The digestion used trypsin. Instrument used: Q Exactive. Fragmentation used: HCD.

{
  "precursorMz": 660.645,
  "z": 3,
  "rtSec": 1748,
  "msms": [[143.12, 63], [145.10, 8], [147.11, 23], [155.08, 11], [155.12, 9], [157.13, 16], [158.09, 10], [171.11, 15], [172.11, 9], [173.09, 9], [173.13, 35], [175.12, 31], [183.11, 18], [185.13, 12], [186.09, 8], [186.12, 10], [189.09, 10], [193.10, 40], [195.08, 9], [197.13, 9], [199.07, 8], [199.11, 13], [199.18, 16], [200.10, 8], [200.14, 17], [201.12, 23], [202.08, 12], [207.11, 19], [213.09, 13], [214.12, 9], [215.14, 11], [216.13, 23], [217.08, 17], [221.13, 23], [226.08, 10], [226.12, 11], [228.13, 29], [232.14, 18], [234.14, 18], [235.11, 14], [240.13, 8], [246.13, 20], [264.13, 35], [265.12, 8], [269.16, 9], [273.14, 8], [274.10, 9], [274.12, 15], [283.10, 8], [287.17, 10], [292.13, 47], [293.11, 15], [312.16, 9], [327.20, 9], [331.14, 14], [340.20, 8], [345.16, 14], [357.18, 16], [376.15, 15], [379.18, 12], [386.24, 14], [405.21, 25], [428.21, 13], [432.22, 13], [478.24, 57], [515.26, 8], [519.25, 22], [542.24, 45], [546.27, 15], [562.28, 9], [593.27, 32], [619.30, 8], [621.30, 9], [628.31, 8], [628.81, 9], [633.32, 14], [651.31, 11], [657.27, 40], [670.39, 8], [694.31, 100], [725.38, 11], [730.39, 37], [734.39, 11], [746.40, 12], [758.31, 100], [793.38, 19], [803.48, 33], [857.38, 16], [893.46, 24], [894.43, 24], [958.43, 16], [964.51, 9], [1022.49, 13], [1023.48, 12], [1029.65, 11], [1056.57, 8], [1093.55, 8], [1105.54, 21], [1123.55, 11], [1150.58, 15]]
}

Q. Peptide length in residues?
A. The peptide has 17 residues.

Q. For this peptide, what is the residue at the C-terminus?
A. Arginine, symbol R.

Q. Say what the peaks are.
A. {"175.12": "y1 +R", "232.14": "y2 +G", "379.18": "y3 +M[+15.9949]", "542.24": "y4 +Y", "657.27": "y5 +D", "758.31": "y6 +T", "857.38": "y7 +V", "958.43": "y8 +T", "216.13": "b2 +SK", "287.17": "b3 +A", "386.24": "b4 +V", "546.27": "b5 +C[+57.0215]", "730.39": "b7 +IA", "893.46": "b8 +Y", "1022.49": "b9 +E", "1123.55": "b10 +T", "562.28": "b10²⁺", "158.09": "y1-NH3", "478.24": "y4-CH4SO", "593.27": "y5-CH4SO", "694.31": "y6-CH4SO", "793.38": "y7-CH4SO", "894.43": "y8-CH4SO", "199.11": "b2-NH3", "269.16": "b3-H2O", "1105.54": "b10-H2O", "331.14": "int. AVC[+57.0215]", "345.16": "int. C[+57.0215]IA"}

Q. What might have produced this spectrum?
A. SKAVC[+57.0215]IAYETVTDYM[+15.9949]GR (very strong, 99%)